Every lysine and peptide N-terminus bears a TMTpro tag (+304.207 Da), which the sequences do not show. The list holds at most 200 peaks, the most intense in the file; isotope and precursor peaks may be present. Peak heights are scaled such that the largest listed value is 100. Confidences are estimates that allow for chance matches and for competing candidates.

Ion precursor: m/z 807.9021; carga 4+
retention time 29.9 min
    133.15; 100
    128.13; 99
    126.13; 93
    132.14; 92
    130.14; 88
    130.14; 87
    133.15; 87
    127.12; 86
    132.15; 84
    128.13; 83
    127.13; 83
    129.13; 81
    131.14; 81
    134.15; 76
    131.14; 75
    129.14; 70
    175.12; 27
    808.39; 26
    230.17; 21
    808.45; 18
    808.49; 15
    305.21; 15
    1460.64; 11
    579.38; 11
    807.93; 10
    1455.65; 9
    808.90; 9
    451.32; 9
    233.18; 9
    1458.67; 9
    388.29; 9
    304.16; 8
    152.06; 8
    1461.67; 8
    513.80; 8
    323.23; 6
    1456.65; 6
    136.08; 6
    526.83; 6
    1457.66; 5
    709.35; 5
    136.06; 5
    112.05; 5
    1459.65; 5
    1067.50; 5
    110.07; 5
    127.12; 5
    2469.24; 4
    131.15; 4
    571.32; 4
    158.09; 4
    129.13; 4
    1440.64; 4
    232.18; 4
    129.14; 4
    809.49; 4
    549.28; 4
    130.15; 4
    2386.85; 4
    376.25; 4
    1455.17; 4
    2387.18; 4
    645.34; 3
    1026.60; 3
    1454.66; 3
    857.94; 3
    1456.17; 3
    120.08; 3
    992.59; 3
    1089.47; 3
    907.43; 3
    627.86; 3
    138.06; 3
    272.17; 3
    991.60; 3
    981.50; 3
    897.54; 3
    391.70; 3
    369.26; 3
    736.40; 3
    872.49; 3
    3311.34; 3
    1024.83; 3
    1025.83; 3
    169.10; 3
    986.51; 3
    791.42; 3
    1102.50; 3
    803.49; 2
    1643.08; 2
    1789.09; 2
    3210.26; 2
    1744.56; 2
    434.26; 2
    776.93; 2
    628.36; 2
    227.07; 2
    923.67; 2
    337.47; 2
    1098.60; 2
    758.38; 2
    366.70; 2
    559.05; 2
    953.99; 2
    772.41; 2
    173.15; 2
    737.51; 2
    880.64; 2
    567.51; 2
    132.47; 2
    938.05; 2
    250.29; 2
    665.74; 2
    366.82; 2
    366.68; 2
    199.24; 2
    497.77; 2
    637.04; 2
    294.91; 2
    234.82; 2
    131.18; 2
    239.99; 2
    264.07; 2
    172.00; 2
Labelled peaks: 175.12 is y1; 1026.60 is y5; 513.80 is y5²⁺; 571.32 is y6²⁺; 737.51 is b1; 369.26 is b1²⁺; 526.83 is b4²⁺; 627.86 is b6²⁺; 857.94 is b10²⁺; 158.09 is y1-NH3; 791.42 is b9-H2O²⁺; 136.08 is immonium Y; 305.21 is cleaved tag; 126.13 is reporter ion; 127.12 is reporter ion; 127.12 is reporter ion; 127.13 is reporter ion; 128.13 is reporter ion; 128.13 is reporter ion; 129.13 is reporter ion; 129.13 is reporter ion; 129.14 is reporter ion; 129.14 is reporter ion; 130.14 is reporter ion; 130.14 is reporter ion; 130.15 is reporter ion; 131.14 is reporter ion; 131.14 is reporter ion; 131.15 is reporter ion; 132.14 is reporter ion; 132.15 is reporter ion; 133.15 is reporter ion; 133.15 is reporter ion; 134.15 is reporter ion; 628.36 is b6²⁺ isotope
Peptide call: KSLDSDESEDEEDDYQQKR
Reliability: highly likely
Modified residues: only the fixed ones | Elemental formula: C116[13C]21H217N29[15N]6O53 | Calculated mass: 3227.5888 Da | Error: -2.9 ppm | Explained intensity: 78% | Backbone bonds with an ion: 7 of 18 | Source protein: 28 kDa heat- and acid-stable phosphoprotein (PDAP1, Q13442) | Organism: Homo sapiens | Stretches of unproven order: S2-D4, S5-D6, E7-D10, E11-D13, Y15-K18

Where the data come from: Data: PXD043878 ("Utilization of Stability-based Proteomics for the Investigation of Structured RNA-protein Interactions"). The sample was sourced from Homo sapiens. LNCaP nuclear lysates treated with RNA ligands; SPROX, TPP or triple helix pulldown; iFASP digestion, TMT 16-plex labelling, offline C18 cleanup; LC-MS/MS on Orbitrap Exploris 480. Recorded for this sample: strain: LNCaP; material: nuclear lysate. Enzyme: trypsin. Fragment spectra were generated by HCD and measured on Orbitrap Exploris 480.